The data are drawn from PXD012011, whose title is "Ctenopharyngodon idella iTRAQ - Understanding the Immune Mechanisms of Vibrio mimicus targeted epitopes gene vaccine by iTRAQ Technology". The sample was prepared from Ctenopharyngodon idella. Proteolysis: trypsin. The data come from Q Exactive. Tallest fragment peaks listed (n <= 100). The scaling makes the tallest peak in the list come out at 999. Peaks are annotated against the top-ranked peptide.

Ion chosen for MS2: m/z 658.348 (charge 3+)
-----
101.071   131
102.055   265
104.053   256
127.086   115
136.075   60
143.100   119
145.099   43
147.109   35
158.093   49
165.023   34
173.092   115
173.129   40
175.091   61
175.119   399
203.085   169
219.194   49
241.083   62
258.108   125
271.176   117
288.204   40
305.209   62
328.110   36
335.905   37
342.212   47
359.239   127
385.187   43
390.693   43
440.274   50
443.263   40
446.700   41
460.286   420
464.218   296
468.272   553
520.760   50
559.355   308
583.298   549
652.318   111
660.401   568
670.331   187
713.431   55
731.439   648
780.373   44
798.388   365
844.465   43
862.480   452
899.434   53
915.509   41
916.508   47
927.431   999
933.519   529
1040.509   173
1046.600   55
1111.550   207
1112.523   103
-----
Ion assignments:
b(5): 927.43
y(7): 731.44
y(6): 660.40
b(1): 468.27
b(2): 583.30
y(9): 933.52
y(8): 862.48
y(4): 460.29
y(1): 175.12
b(4): 798.39
y(5): 559.36
imm. E: 102.06
imm. M: 104.05
b(7): 1111.55
b(3): 670.33
b(6): 1040.51
AM internal: 203.09
imm. Q: 101.07
y(3): 359.24
QE internal: 258.11
y(2)-NH3: 271.18
AT internal: 173.09
b(3)-H2O: 652.32
tag ion: 305.21
AM-CO internal: 175.09
imm. Y: 136.08
y(7)-H2O: 713.43
y(10): 1046.60
a(5): 899.43
a(1): 440.27
y(1)-NH3: 158.09
y(3)-NH3: 342.21
y(9)-H2O isotope: 916.51
b(4)-H2O: 780.37
y(8)-H2O: 844.47
y(9)-H2O: 915.51
y(4)-NH3: 443.26
y(2): 288.20
Best hit: (itraq8)-YN(deam)SQEIAMATVTALR
Match confidence: 0.99
Formula: C78[13C]7H141N22[15N]O28S
Calculated monoisotopic mass: 1972.0242 Da
Backbone bonds with an ion: 14 of 14
Protein match: Fructose-bisphosphate aldolase (A0A162BDC4)
Neutral mass: 1972.022 Da